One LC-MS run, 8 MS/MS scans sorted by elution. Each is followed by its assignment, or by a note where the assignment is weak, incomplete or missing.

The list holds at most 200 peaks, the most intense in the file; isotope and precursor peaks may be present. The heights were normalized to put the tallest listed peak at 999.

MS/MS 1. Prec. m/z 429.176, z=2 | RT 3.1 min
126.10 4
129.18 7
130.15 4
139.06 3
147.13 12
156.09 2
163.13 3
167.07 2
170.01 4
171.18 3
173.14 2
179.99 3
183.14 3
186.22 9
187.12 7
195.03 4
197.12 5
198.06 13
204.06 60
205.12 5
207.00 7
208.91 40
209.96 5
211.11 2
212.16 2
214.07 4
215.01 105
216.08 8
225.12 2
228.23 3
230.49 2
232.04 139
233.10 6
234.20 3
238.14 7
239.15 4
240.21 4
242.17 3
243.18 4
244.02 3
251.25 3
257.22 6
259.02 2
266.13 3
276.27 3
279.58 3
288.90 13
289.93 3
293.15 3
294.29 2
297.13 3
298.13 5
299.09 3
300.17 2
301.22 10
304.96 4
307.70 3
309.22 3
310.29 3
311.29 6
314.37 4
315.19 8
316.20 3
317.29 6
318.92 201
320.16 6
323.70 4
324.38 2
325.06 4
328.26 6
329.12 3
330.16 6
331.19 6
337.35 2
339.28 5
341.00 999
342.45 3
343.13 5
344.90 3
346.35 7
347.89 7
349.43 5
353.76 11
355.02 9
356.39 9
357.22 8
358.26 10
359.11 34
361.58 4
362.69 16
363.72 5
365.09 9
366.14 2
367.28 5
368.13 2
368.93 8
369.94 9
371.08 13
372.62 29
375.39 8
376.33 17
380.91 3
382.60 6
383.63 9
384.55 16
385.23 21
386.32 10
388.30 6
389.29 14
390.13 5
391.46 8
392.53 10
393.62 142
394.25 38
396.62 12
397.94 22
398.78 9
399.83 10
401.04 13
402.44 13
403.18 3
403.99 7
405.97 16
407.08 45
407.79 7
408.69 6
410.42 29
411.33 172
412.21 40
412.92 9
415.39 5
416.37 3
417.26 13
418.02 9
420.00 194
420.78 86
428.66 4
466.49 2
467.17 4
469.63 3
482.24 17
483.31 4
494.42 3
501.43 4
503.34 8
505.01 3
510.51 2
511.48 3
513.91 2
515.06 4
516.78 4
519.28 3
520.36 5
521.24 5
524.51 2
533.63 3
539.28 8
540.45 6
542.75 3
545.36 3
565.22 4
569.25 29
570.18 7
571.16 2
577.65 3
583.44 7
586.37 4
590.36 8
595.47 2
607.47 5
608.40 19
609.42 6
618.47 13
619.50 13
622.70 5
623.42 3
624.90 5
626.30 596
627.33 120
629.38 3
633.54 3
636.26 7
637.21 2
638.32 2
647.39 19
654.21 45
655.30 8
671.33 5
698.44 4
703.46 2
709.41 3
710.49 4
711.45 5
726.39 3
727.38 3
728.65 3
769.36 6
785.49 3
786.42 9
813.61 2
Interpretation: AC(+57.02)GSYN(+0.98)GK
How sure: firm, 99%
Matched peaks: y5 = 569.25, y6 = 626.30, y7++ = 393.62, b2 = 232.04, b6 = 654.21, b2-NH3 = 215.01, b4-NH3 = 359.11, precursor-H2O++ = 420.00, y5 iso1 = 570.18, y6 iso1 = 627.33, b6 iso1 = 655.30

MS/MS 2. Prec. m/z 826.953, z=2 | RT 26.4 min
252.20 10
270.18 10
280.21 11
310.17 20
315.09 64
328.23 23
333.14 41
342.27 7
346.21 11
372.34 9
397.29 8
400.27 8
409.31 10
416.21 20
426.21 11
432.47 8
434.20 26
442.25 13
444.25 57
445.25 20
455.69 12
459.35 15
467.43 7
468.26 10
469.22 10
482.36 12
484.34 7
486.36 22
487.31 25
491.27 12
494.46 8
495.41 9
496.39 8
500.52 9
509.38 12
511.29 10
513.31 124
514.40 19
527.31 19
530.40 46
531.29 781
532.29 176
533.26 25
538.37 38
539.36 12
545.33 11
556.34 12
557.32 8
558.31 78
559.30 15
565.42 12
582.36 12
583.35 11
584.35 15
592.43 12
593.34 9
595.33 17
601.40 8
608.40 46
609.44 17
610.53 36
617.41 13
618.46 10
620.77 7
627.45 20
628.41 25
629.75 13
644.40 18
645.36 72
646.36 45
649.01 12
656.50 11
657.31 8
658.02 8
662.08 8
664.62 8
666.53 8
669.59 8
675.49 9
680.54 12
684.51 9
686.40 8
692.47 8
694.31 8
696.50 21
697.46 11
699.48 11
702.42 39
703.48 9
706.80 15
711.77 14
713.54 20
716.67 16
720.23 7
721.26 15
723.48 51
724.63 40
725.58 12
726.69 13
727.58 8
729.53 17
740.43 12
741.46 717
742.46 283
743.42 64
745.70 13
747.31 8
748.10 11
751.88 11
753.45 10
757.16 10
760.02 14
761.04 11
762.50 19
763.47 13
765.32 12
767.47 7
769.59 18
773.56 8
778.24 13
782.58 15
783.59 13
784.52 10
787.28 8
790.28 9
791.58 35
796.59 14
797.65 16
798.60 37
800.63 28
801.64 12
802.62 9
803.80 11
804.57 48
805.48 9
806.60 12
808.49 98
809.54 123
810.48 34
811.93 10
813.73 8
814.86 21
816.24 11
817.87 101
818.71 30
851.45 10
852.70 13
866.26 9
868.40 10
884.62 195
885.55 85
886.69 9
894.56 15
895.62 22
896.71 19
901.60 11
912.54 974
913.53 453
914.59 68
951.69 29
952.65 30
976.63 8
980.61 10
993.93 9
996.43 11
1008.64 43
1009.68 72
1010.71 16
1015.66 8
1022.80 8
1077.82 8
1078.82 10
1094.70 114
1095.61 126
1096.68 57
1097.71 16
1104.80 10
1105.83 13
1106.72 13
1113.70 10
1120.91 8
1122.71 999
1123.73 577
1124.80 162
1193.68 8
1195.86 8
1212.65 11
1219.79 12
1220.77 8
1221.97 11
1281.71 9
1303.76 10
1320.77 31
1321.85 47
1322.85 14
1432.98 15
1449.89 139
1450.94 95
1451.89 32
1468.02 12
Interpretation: RSGASVSGPIPLPTE(+57.02)K
How sure: tentative, 60%
Close rivals: RSGASVSGPIPLPTEK(+57.02) - speculative, 15%; anything else - speculative, 25%
Too few site-determining ions to place the modification firmly.
Matched peaks, assuming the first: y2 = 333.14, y3 = 434.20, y4 = 531.29, y6 = 741.46, y8 = 951.69, y9 = 1008.64, y10 = 1095.61, b6 = 558.31, b7 = 645.36, b8 = 702.42, b10 = 912.54, b11 = 1009.68, b12 = 1122.71, b14 = 1320.77, y4-H2O = 513.31, y6-H2O = 723.48, b7-NH3 = 628.41, b10-NH3 = 895.62, a6 = 530.40, a10 = 884.62, a12 = 1094.70, precursor-H2O++ = 817.87, y4-H2O iso1 = 514.40, y4 iso1 = 532.29, b6 iso1 = 559.30, b8 iso1 = 703.48, y6 iso1 = 742.46, b10 iso1 = 913.53, b11 iso1 = 1010.71, y10 iso1 = 1096.68, b12 iso1 = 1123.73

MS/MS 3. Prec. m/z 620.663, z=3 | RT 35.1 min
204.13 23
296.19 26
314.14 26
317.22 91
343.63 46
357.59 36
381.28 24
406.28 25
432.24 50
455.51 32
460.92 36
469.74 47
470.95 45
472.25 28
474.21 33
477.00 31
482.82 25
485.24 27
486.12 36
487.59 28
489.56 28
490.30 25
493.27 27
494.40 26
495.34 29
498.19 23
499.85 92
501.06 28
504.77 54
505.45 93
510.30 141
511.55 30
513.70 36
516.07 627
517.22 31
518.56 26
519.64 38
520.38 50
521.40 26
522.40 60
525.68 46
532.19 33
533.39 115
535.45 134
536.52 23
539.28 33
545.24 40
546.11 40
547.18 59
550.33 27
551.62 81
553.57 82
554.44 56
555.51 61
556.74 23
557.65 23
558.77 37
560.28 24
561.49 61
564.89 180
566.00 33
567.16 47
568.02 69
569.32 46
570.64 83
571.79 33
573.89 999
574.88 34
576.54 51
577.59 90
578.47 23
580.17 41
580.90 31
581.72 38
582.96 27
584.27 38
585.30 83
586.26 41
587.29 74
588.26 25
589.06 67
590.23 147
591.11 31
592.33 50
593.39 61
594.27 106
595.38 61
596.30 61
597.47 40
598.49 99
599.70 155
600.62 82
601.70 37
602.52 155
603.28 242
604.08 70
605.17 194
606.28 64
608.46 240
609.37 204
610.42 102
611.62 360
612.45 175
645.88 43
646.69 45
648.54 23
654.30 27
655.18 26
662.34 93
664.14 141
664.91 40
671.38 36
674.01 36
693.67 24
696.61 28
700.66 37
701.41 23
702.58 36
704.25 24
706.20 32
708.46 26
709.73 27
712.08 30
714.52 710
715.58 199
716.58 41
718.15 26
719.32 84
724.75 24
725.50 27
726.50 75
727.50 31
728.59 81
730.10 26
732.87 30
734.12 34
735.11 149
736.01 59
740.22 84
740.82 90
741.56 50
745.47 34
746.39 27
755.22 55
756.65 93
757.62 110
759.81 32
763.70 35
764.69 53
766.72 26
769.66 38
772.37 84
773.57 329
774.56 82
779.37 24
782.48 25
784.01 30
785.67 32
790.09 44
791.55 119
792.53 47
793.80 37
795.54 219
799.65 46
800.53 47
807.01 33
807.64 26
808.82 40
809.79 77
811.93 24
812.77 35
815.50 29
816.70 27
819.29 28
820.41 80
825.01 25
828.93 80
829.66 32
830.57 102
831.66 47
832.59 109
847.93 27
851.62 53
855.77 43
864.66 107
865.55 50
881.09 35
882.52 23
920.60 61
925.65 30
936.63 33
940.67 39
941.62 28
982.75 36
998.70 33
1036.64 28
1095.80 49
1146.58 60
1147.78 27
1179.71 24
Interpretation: no peptide assigned

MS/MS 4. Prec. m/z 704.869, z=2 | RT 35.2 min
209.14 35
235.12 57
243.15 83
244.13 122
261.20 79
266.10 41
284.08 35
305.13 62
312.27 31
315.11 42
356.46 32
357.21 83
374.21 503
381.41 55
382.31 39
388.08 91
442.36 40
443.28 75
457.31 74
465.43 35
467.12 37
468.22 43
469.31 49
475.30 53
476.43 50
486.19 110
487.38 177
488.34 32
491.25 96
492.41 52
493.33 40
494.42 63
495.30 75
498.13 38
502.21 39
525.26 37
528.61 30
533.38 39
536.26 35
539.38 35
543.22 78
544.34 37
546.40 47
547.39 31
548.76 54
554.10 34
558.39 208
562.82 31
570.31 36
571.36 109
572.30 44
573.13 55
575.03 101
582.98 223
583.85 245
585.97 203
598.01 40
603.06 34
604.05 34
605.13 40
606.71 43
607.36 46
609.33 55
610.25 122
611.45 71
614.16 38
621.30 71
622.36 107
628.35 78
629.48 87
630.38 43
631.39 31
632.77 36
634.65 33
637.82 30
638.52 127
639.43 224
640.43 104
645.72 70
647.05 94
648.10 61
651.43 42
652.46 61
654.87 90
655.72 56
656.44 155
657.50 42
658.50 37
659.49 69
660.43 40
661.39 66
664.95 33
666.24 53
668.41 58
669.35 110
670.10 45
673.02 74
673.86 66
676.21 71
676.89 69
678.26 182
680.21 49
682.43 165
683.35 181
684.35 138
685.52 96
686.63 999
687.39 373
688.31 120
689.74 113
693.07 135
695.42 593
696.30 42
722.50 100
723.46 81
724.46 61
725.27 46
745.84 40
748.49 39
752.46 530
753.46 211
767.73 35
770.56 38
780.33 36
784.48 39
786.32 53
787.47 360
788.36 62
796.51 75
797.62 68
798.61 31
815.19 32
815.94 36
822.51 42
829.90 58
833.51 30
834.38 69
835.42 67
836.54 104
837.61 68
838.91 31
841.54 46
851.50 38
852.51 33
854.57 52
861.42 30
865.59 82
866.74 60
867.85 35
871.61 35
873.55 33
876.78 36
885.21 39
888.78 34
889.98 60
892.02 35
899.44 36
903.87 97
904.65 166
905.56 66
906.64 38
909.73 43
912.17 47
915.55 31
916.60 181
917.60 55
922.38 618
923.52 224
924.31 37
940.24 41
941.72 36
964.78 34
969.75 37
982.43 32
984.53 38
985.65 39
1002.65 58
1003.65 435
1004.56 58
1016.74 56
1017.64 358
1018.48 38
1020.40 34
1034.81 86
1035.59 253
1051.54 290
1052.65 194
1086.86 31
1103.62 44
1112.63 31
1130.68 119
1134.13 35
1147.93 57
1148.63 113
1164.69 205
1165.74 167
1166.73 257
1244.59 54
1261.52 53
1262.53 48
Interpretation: ELYSQ(+0.98)TQAILNK
How sure: good, 95%
Matched peaks: y2 = 261.20, y3 = 374.21, y4 = 487.38, y5 = 558.39, y6 = 686.63, y7 = 787.47, y8 = 916.60, y9 = 1003.65, y10 = 1166.73, y10++ = 583.85, b2 = 243.15, b5 = 622.36, b7 = 851.50, b8 = 922.38, b9 = 1035.59, b10 = 1148.63, y2-NH3 = 244.13, y3-NH3 = 357.21, b4-H2O = 475.30, b9-H2O = 1017.64, b10-H2O = 1130.68, y4 iso1 = 488.34, y7 iso1 = 788.36, y8 iso1 = 917.60, b8 iso1 = 923.52, y9 iso1 = 1004.56

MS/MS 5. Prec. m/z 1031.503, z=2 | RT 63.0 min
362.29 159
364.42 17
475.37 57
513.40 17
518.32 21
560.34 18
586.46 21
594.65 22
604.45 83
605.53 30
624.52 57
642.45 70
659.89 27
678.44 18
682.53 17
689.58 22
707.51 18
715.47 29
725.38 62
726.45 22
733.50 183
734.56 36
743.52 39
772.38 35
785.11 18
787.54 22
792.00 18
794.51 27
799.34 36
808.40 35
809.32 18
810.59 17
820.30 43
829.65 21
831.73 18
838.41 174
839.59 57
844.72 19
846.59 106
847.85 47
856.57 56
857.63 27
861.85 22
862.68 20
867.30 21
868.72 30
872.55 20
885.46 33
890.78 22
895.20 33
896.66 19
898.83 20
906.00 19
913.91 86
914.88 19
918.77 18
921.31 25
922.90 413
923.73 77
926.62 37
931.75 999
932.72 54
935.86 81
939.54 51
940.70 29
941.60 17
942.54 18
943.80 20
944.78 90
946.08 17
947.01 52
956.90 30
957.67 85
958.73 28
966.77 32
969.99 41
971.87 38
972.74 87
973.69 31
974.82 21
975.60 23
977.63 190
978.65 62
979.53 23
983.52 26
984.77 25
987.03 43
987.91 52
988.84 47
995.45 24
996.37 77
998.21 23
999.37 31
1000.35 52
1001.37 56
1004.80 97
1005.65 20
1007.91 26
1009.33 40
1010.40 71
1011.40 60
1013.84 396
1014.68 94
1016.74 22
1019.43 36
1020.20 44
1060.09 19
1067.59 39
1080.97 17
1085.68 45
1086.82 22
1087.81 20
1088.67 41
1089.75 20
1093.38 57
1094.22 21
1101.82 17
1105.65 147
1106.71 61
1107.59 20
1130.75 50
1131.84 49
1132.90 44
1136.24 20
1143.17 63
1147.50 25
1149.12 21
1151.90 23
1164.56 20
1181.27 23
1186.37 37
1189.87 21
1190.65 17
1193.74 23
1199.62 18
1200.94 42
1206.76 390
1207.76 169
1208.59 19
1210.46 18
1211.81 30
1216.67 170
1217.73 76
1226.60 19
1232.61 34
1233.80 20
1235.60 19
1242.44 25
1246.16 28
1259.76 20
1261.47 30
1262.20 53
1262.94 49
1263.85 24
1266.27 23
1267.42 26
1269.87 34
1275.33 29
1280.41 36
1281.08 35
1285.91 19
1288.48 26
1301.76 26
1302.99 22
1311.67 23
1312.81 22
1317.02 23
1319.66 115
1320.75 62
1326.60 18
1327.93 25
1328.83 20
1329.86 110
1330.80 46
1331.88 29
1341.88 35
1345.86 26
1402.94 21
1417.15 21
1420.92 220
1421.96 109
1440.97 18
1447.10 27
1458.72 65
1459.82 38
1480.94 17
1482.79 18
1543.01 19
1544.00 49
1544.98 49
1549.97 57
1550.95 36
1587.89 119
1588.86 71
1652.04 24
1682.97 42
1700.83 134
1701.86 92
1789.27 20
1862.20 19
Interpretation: (+26.02)-SSPNTETLTQMIEEISQK
How sure: fair, 70%
Close rivals: anything else - speculative, 30%
Matched peaks: y3 = 362.29, y4 = 475.37, y5 = 604.45, y6 = 733.50, y7 = 846.59, y8 = 977.63, y9 = 1105.65, y10 = 1206.76, y11 = 1319.66, y12 = 1420.92, y13 = 1549.97, y16++ = 931.75, b6 = 642.45, b7 = 743.52, b8 = 856.57, b9 = 957.67, b10 = 1085.68, b11 = 1216.67, b12 = 1329.86, b13 = 1458.72, b14 = 1587.89, b15 = 1700.83, y5-H2O = 586.46, y9-NH3 = 1088.67, y12-H2O = 1402.94, y16-H2O++ = 922.90, b7-H2O = 725.38, b8-H2O = 838.41, b9-H2O = 939.54, b10-H2O = 1067.59, b15-H2O = 1682.97, y5 iso1 = 605.53, y6 iso1 = 734.56, b8 iso1 = 857.63, b9-H2O iso1 = 940.70, b9 iso1 = 958.73, y8 iso1 = 978.65, b10 iso1 = 1086.82, y9-NH3 iso1 = 1089.75, y9 iso1 = 1106.71, y10 iso1 = 1207.76, b11 iso1 = 1217.73, y11 iso1 = 1320.75, b12 iso1 = 1330.80, y12 iso1 = 1421.96, b13 iso1 = 1459.82, y13 iso1 = 1550.95, b14 iso1 = 1588.86, b15 iso1 = 1701.86

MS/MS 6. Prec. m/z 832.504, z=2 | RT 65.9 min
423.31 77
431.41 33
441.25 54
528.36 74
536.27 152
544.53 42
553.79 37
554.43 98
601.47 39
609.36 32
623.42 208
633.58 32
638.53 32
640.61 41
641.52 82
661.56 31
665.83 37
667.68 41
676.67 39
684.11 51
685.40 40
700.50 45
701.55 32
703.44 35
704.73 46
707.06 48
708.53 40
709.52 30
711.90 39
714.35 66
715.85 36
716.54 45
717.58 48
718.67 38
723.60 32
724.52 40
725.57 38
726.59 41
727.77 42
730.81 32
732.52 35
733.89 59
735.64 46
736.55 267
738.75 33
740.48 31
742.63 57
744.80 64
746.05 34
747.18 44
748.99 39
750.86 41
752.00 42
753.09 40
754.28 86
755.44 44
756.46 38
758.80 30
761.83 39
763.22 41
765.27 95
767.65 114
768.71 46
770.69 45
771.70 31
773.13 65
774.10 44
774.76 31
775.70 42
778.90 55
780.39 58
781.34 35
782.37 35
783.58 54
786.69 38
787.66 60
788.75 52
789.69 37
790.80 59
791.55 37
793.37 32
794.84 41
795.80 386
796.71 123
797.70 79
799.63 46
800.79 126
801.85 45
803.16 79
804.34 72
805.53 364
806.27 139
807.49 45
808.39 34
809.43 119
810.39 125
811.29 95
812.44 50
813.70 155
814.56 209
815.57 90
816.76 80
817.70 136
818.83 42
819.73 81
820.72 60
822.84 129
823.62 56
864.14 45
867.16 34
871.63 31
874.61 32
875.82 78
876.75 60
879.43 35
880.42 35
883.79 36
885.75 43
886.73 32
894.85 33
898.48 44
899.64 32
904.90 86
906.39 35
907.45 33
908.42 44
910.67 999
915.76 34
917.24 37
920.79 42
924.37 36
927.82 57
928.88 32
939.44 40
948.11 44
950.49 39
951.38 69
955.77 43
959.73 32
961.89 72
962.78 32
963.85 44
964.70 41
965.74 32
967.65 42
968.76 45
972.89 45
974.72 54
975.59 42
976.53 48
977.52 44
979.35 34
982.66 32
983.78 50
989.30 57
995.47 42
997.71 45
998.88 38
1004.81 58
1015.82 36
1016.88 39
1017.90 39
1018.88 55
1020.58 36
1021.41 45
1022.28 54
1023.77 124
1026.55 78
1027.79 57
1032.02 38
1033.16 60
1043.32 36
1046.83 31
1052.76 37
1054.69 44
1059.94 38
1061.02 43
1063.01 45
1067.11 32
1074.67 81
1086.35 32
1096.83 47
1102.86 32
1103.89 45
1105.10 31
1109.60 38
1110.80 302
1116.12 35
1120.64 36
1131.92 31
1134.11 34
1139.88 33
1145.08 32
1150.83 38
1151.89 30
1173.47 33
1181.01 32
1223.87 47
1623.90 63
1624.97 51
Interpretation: (+26.02)-IAETLSIPVIGIGAGVK
How sure: speculative, 30%
Close rivals: anything else - fair, 70%
Matched peaks: y5 = 431.41, y6 = 544.53, y7 = 601.47, y9 = 813.70, y10 = 910.67, y11 = 1023.77, y12 = 1110.80, y13 = 1223.87, b4 = 441.25, b5 = 554.43, b6 = 641.52, y16-H2O++ = 754.28, b4-H2O = 423.31, b5-H2O = 536.27, b6-H2O = 623.42, b7-H2O = 736.55, a7 = 726.59

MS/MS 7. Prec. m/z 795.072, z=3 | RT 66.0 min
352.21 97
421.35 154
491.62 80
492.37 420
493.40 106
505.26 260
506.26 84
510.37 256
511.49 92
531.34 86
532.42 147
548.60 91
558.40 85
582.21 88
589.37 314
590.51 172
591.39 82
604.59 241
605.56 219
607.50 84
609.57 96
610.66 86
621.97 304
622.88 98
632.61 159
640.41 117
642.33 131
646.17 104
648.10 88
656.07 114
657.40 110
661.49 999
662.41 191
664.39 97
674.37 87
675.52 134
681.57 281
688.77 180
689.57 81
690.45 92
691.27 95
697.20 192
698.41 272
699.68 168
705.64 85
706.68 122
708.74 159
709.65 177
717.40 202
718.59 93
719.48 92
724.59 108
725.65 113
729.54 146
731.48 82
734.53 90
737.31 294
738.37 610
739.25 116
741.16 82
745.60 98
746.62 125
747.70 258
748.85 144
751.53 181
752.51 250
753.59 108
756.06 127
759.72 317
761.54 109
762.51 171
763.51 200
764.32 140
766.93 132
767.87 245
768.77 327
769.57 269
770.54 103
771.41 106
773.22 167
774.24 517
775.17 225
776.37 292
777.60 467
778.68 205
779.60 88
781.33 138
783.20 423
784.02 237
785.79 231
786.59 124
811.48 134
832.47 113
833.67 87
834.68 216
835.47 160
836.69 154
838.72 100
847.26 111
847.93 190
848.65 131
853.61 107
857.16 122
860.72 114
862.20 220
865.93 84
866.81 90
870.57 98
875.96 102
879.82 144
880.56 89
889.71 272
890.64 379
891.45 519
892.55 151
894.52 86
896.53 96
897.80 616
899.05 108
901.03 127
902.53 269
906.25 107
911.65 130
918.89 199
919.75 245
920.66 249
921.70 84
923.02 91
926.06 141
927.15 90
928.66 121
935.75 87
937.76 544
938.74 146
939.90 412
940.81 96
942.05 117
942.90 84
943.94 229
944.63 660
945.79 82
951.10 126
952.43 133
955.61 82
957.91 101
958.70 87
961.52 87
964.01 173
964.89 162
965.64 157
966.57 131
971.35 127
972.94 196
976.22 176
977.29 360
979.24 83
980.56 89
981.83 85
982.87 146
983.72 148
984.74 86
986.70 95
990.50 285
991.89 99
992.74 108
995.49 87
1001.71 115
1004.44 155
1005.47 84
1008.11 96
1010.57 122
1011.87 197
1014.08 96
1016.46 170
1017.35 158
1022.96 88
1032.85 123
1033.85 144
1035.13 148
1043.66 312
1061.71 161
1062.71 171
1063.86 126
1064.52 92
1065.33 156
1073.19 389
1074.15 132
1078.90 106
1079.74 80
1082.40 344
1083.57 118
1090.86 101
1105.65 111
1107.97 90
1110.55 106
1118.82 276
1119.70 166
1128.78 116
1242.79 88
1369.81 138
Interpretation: (+26.02)-VIISAPANEEDITIVMGVNEDK
How sure: tentative, 40%
Close rivals: anything else - tentative, 60%
Matched peaks: y4 = 505.26, y6 = 661.49, y8 = 891.45, y9 = 1004.44, y10 = 1105.65, y17++ = 937.76, y20++ = 1073.19, b3 = 352.21, b5 = 510.37, b17++ = 890.64, b18++ = 939.90, b5-H2O = 492.37, b6-H2O = 589.37, b5-H2O iso1 = 493.40, y4 iso1 = 506.26, b5 iso1 = 511.49, y6 iso1 = 662.41, y8 iso1 = 892.55, y9 iso1 = 1005.47

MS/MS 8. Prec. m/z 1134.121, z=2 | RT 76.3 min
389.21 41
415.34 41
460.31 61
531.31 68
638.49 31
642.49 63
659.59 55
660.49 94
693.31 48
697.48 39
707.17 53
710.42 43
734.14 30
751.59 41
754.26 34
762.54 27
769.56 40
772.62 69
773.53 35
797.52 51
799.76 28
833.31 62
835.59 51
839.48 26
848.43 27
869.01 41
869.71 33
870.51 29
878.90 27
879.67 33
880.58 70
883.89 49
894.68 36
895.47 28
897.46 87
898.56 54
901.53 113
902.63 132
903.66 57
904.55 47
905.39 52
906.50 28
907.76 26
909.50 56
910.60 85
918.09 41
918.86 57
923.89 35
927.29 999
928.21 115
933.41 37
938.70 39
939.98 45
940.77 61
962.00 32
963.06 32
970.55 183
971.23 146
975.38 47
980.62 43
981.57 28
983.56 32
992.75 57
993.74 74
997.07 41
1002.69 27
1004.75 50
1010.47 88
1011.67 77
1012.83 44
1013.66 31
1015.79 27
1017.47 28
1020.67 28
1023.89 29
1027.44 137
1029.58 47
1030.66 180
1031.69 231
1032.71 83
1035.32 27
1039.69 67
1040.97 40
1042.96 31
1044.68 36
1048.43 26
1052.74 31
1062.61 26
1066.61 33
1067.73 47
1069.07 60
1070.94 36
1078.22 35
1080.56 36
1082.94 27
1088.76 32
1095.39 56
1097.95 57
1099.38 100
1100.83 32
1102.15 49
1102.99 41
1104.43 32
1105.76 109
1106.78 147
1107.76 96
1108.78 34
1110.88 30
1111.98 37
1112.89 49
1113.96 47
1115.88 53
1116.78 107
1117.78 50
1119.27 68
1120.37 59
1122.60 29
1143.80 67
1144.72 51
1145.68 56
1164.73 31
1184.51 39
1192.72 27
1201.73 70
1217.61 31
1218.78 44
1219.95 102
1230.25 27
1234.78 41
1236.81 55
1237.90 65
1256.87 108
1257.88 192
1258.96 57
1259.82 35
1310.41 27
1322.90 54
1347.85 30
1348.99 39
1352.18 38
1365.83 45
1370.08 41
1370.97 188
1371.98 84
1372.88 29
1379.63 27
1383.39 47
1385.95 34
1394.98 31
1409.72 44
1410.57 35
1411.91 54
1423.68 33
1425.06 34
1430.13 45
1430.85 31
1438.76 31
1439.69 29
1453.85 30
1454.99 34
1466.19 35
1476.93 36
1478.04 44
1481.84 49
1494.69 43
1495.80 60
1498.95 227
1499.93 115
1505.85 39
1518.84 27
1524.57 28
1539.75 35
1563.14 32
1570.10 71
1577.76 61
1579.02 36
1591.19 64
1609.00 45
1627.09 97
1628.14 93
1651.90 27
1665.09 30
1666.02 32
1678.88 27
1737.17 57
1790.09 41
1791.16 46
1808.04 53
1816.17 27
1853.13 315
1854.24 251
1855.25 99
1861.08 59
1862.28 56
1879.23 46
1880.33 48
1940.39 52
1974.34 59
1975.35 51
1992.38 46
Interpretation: no confident match

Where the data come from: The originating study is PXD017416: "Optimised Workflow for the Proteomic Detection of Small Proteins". The sample was taken from Bacillus subtilis subsp. subtilis str. 168. Sample conditions: strain: 168 trp+; material: cells (intracellular proteins); extract: Lys-C digest; method: LTQ Orbitrap Elite, CID. Frag. method: CID. Fragment tolerance: 0.5 m/z.